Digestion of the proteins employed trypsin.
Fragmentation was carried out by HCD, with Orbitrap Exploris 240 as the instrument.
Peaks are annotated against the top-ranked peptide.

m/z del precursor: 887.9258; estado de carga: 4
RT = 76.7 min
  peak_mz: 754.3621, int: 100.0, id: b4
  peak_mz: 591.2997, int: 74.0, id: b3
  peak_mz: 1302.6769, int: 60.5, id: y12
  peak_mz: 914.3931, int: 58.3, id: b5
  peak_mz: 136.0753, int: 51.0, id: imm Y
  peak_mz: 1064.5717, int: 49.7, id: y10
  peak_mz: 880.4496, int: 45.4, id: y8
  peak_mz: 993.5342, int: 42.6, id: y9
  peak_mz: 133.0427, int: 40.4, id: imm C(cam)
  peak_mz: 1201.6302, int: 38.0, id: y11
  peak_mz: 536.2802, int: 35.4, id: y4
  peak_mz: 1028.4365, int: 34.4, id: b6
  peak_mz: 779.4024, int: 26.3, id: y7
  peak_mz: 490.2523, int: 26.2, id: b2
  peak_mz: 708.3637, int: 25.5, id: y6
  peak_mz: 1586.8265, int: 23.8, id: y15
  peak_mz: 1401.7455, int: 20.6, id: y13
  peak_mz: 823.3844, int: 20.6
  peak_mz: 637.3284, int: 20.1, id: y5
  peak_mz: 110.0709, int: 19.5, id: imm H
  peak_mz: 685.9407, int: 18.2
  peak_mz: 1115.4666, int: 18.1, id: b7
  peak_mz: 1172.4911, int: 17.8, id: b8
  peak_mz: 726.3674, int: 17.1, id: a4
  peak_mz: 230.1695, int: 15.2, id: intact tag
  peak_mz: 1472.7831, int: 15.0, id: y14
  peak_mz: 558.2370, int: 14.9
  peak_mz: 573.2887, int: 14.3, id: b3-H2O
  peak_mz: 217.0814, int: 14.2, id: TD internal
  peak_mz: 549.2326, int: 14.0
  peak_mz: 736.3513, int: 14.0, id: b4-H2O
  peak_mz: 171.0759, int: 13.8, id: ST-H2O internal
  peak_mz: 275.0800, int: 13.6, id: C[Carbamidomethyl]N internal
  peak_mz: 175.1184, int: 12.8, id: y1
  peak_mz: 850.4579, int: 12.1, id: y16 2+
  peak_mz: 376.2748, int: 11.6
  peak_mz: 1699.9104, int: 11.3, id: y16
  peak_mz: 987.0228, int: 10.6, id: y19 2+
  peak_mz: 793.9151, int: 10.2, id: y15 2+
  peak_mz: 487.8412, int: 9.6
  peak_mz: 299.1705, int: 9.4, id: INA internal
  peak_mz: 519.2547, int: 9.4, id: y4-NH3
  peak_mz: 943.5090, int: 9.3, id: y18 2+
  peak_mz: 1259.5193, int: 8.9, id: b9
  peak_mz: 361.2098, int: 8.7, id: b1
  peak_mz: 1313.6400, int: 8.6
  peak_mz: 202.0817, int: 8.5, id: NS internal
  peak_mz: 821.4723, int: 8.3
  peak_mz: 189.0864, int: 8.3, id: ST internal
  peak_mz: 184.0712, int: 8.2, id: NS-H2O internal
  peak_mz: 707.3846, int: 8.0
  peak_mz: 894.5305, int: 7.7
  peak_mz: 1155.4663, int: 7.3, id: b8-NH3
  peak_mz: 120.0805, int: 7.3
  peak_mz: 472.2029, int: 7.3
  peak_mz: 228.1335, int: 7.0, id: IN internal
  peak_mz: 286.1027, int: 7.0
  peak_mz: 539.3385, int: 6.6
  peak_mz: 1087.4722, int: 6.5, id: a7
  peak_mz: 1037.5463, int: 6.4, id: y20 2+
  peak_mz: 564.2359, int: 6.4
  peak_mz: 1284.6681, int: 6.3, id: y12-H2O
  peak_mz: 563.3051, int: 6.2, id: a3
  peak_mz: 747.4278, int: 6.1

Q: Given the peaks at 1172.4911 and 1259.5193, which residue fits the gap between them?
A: Delta = 87.0282; match: serine (S) (residue mass 87.0320).

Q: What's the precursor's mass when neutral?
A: 3547.674 Da, from (m/z − 1.00728) × 4.

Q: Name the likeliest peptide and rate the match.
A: [TMT6plex]-METYC[Carbamidomethyl]NSGSTDTSSVINAVTHALTAATPYTR, probability 99%

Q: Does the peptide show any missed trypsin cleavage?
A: Zero missed sites.

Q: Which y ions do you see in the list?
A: y1, y4, y5, y6, y7, y8, y9, y10, y11, y12, y13, y14, y15, y16, y18, y19 and y20.

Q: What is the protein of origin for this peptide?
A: D-beta-hydroxybutyrate dehydrogenase, mitochondrial (Bdh1, Q80XN0), residues 284 to 314.

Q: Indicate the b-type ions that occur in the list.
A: b1, b2, b3, b4, b5, b6, b7, b8 and b9.